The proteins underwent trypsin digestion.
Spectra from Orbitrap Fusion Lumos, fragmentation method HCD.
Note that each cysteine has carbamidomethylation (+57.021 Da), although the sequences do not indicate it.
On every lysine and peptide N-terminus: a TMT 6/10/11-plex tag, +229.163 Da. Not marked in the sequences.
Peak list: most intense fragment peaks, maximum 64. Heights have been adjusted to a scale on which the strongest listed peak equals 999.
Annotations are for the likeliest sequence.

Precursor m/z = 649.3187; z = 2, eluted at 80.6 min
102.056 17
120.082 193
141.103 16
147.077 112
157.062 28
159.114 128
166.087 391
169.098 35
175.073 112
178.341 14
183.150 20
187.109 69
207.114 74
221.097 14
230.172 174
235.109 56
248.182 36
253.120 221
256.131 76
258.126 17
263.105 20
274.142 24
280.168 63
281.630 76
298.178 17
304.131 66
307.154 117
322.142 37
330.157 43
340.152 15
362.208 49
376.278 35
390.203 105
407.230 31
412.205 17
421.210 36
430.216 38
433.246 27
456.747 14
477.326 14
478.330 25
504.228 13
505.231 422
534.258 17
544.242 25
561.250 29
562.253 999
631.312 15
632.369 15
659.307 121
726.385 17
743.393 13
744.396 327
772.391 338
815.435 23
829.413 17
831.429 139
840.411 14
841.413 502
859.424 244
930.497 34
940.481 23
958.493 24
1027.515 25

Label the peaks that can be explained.
immonium F (120.082); internal SS-CO (147.077); internal SS-H2O (157.062); internal SV-CO (159.114); y1 (166.087); internal SV-H2O (169.098); internal SS (175.073); internal SV (187.109); cleaved tag (230.172); y2-H2O (235.109); y2 (253.120); internal SVS-H2O (256.131); internal SVS (274.142); internal PLS-H2O (280.168); internal PLS (298.178); y3-H2O (322.142); y3 (340.152); a1 (362.208); b1 (390.203); y4-H2O (421.210); b2 (505.231); a3 (534.258); b3-H2O (544.242); b3 (562.253); a4 (631.312); b4 (659.307); a5 (744.396); b5 (772.391); a6 (831.429); b6-H2O (841.413); b6 (859.424); a7 (930.497); b7-H2O (940.481); b7 (958.493); b8-H2O (1027.515)

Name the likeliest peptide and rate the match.
CDGPLSVSSF
Posterior probability: 99%

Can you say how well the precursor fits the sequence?
Calculation gives m/z 649.3184, hence an error of +0.4 ppm.

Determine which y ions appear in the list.
y1, y2 and y3.

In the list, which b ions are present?
b1, b2, b3, b4, b5, b6 and b7.